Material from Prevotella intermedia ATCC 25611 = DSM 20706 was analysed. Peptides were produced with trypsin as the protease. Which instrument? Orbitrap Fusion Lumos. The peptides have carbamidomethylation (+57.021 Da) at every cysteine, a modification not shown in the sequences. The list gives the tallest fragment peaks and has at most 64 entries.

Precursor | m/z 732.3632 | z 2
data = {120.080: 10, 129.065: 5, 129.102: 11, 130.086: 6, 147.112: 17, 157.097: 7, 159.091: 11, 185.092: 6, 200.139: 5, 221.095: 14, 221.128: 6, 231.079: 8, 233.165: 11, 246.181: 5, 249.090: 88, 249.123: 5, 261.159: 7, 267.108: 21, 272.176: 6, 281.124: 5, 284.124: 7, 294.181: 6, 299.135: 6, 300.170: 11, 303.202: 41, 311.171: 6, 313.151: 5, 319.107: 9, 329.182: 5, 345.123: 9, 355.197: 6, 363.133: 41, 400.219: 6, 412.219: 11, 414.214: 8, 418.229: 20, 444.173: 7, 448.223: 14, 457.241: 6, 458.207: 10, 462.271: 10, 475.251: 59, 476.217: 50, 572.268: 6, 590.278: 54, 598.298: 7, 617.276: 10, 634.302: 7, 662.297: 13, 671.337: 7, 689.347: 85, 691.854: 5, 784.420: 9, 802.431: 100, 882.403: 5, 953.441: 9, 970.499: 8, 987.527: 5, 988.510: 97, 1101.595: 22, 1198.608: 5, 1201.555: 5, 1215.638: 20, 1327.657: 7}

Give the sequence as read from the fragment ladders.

The 2+ precursor ion, m/z 732.3632, has neutral mass 1462.712 Da.

Starting from water plus a proton (19.018), the y series reads from the C-terminus:
y1 147.112: +128.094 = K
y2 246.181: +99.069 = V
y3 303.202: +57.021 = G
y4 418.229: +115.027 = tentatively D
y5 475.251: +57.022 = G
y6 590.278: +115.027 = D
y7 689.347: +99.069 = V
y8 802.431: +113.084 = L/I
y9 988.510: +186.079 = W
y10 1101.595: +113.085 = L/I
y11 1215.638: +114.043 = N
Intact peptide (MH+) less the final y ion: 248.08 = a gap (could be M(+15.99) + T, in either order)

b series | from N-terminus | start H+ (1.007):
b2 249.090: +248.083 = a gap (could be M(+15.99) + T, in either order)
b3 363.133: +114.043 = N
b4 476.217: +113.084 = L/I
b5 662.297: +186.080 = W

Reading, N- to C-terminus: [gap 248.083]NLWLVDG[gap 115.027]GVK (unresolved stretches are given as masses). L = Leu or Ile.

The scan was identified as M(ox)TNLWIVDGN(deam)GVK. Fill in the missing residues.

The gap of 248.083 is M(ox)T, calculated 248.083.
The gap of 115.027 is N(deam), calculated 115.027.
Calculated mass 1462.713 Da; observed 1462.712 Da.

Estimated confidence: 0.99
Annotation: 147.112 y1; 246.181 y2; 303.202 y3; 418.229 y4; 475.251 y5; 590.278 y6; 689.347 y7; 802.431 y8; 988.510 y9; 1101.595 y10; 1215.638 y11; 249.090 b2; 363.133 b3; 476.217 b4; 662.297 b5; 129.102 y1-H2O; 130.086 y1-NH3; 400.219 y4-H2O; 572.268 y6-H2O; 671.337 y7-H2O; 784.420 y8-H2O; 970.499 y9-H2O; 1198.608 y11-NH3; 185.092 b2-CH4SO; 231.079 b2-H2O; 299.135 b3-CH4SO; 345.123 b3-H2O; 412.219 b4-CH4SO; 458.207 b4-H2O; 598.298 b5-CH4SO; 221.095 a2; 448.223 a4; 634.302 a5; 157.097 int. GV; 272.176 int. LW-CO; 300.170 int. LW; 311.171 int. TNL-H2O; 329.182 int. TNL; 414.214 int. NLW; 159.091 imm. W